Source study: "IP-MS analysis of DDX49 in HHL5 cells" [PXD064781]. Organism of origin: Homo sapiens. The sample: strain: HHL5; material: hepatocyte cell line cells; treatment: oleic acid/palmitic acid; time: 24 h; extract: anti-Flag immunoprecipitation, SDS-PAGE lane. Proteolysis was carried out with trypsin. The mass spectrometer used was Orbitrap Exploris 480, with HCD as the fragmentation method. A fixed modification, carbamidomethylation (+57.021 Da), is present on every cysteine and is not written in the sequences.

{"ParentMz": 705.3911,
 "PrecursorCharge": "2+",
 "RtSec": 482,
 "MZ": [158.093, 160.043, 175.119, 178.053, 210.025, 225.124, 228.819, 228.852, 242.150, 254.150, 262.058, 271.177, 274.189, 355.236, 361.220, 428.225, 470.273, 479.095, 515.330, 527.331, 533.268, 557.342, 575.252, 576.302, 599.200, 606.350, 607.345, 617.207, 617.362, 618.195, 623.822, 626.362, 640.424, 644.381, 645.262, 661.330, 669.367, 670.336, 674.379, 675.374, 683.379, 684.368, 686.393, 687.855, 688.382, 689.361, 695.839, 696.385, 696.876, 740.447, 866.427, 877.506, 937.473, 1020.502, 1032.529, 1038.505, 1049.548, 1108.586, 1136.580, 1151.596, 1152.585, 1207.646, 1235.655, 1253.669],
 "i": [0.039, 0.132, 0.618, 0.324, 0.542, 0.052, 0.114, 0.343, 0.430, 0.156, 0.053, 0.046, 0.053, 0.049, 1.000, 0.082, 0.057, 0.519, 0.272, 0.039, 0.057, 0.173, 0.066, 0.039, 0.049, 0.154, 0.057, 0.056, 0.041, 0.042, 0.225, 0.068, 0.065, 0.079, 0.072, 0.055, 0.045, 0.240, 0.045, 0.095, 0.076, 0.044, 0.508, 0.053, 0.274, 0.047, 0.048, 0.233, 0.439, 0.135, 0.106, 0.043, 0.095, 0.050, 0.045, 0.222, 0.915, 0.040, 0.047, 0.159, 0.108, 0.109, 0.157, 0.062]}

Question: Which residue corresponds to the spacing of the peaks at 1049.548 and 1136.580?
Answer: Taking the difference yields 87.032, in agreement with serine (S), residue mass 87.032.

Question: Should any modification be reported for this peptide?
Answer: No, none.

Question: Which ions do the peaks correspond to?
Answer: 175.12 y1 | 274.19 y2 | 361.22 y3 | 533.27 y5 | 670.34 y6 | 242.15 b2 | 355.24 b3 | 740.45 b7 | 877.51 b8 | 1049.55 b10 | 1136.58 b11 | 1235.66 b12 | 158.09 y1-NH3 | 866.43 y8-NH3 | 937.47 y9-NH3 | 1038.51 y10-NH3 | 1151.60 y11-NH3 | 576.30 y11-NH3++ | 225.12 b2-NH3 | 1032.53 b10-NH3 | 1108.59 a11 | 696.39 precursor-H2O++ | 696.88 precursor-NH3++

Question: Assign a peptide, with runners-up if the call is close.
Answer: LQITAGRHGDSVR
Match confidence: high, 90%